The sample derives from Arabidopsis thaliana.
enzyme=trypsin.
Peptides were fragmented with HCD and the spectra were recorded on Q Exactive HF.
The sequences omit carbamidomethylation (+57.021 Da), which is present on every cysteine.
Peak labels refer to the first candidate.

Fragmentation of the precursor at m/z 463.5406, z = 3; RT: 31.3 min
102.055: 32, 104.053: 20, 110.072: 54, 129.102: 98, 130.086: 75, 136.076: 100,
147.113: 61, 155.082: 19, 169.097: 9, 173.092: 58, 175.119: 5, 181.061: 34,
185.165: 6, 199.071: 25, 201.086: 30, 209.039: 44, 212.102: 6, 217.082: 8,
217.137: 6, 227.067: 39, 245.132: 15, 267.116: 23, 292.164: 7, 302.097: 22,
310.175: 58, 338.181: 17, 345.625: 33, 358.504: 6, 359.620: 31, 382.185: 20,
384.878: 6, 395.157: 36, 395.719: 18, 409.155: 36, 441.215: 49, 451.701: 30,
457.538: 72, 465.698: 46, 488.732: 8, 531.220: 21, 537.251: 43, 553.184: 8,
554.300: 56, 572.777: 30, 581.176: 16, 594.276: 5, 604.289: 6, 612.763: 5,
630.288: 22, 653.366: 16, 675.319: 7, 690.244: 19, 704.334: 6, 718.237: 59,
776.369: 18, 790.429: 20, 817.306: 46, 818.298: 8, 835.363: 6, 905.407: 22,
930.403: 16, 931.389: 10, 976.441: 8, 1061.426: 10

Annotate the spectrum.
147.113 [y1]; 310.175 [y2]; 441.215 [y3]; 554.300 [y4]; 653.366 [y5]; 790.429 [y6]; 395.719 [y6^2]; 572.777 [y9^2]; 382.185 [y9^3]; 630.288 [y10^2]; 302.097 [b3]; 129.102 [y1-H2O]; 130.086 [y1-NH3]; 292.164 [y2-H2O]; 227.067 [b2-H2O]; 581.176 [b5-H2O]; 718.237 [b6-H2O]; 359.620 [b6-H2O^2]; 817.306 [b7-H2O]; 409.155 [b7-H2O^2]; 930.403 [b8-H2O]; 465.698 [b8-H2O^2]; 1061.426 [b9-H2O]; 531.220 [b9-H2O^2]; 102.055 [a1]; 217.082 [a2]; 457.538 [precursor-H2O^3]; 217.137 [internal IM-CO]; 245.132 [internal IM]; 104.053 [immonium M]; 110.072 [immonium H]; 136.076 [immonium Y]

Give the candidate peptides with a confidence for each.
EDGCHHVIMYK, probability 99%
Another precursor seems to contribute: AENPAETAHEYR (3+, m/z 463.21): 175.119 [y1]; 201.086 [b2]; 338.181 [y2]; 675.319 [y5]; 776.369 [y6]; 905.407 [y7]; 976.441 [y8]